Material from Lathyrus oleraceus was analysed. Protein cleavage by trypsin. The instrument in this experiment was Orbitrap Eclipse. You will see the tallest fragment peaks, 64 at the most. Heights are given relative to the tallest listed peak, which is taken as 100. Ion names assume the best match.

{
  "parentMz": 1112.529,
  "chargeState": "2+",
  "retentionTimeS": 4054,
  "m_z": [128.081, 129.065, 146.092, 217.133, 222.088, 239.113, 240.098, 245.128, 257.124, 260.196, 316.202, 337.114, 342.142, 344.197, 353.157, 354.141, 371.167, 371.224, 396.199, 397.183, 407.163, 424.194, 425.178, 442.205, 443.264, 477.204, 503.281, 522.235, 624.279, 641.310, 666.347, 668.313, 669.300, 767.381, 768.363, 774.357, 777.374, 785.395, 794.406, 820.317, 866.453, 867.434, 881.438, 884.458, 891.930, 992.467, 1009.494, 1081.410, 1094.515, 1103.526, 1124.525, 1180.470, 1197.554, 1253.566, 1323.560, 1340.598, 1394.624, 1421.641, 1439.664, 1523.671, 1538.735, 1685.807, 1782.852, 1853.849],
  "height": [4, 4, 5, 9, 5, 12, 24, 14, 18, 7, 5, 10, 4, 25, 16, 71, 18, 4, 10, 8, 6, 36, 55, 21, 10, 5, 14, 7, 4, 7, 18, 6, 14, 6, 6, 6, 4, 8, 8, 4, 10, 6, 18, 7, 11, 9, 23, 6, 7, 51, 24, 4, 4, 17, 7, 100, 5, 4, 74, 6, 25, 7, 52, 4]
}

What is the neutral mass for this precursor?
Mass (neutral) 2223.043 Da, computed as (m/z − 1.00728) × 2.

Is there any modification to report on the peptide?
No.

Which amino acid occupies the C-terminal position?
Lysine, K.

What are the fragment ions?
{"internal PF-28": 217.133, "b2-18": 239.113, "b2-17": 240.098, "internal PF": 245.128, "b2": 257.124, "y2": 260.196, "internal PFV": 344.197, "b3-18": 353.157, "b3-17": 354.141, "b3": 371.167, "b4-18": 424.194, "b4-17": 425.178, "b4": 442.205, "internal PFVV": 443.264, "y4": 503.281, "b5-17": 522.235, "y5": 666.347, "b6-18": 668.313, "b6-17": 669.300, "b7-18": 767.381, "b7-17": 768.363, "y6-17": 777.374, "b7": 785.395, "y6": 794.406, "b8-18": 866.453, "b8-17": 867.434, "y7": 881.438, "b8": 884.458, "y15^2+": 891.930, "y8-17": 992.467, "y8": 1009.494, "prec-18^2+": 1103.526, "y9": 1124.525, "b11-18": 1197.554, "y10": 1253.566, "y11-17": 1323.560, "y11": 1340.598, "y12": 1439.664, "y13": 1538.735, "y14": 1685.807, "y15": 1782.852}

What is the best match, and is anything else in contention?
1. QQNAPFVVSEDQSQYNELK (confidence 0.99)

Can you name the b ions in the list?
b2, b3, b4, b7 and b8.

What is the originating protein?
Transmembrane protein (KIW84_053393, A0A9D4WT45, Pisum sativum), residues 82 to 100.

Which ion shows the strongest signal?
The peak at m/z 1340.598 comes from y11, that is, the last 11 residues (SEDQSQYNELK), charge 1+.

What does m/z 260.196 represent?
Peak at m/z 260.196, assigned y2: the last 2 residues (LK), charge 1+.